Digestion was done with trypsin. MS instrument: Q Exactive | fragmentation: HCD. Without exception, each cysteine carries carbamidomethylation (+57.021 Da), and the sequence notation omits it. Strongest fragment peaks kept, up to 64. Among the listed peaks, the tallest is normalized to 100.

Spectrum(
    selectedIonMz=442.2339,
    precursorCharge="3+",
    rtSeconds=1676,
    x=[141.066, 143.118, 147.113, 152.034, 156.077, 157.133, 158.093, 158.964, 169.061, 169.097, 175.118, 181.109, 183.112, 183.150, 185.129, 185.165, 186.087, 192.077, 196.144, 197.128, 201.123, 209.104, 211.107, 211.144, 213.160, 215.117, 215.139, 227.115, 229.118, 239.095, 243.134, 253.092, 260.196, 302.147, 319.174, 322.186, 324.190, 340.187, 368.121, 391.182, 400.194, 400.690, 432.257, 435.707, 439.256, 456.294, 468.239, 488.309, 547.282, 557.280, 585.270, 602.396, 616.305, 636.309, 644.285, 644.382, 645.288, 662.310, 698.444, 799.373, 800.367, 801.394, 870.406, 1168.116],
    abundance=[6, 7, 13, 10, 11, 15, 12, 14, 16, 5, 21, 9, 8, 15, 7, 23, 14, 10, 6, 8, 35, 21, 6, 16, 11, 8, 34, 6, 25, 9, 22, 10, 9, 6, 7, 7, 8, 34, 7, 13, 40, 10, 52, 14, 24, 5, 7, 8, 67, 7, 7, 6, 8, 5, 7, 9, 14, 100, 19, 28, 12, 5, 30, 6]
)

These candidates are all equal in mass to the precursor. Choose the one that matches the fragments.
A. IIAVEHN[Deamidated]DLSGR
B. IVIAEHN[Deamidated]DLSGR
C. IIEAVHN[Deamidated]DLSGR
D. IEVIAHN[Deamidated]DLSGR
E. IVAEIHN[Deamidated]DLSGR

IEVIAHN[Deamidated]DLSGR, choice D.

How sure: almost certain, 99%
Ions assigned:
* 175.118 = y1
* 319.174 = y3
* 432.257 = y4
* 547.282 = y5
* 662.310 = y6
* 799.373 = y7
* 400.194 = y7^2
* 870.406 = y8
* 435.707 = y8^2
* 243.134 = b2
* 158.093 = y1-NH3
* 215.117 = y2-NH3
* 302.147 = y3-NH3
* 645.288 = y6-NH3
* 391.182 = y7-H2O^2
* 324.190 = b3-H2O
* 215.139 = a2
* 157.133 = internal IA-CO
* 181.109 = internal AH-CO
* 183.112 = internal LS-H2O
* 185.129 = internal IA
* 185.165 = internal VI-CO
* 201.123 = internal LS
* 209.104 = internal AH
* 211.107 = internal EV-H2O
* 213.160 = internal VI
* 229.118 = internal EV
* 253.092 = internal HN[Deamidated]
* 322.186 = internal IAH
* 368.121 = internal HN[Deamidated]D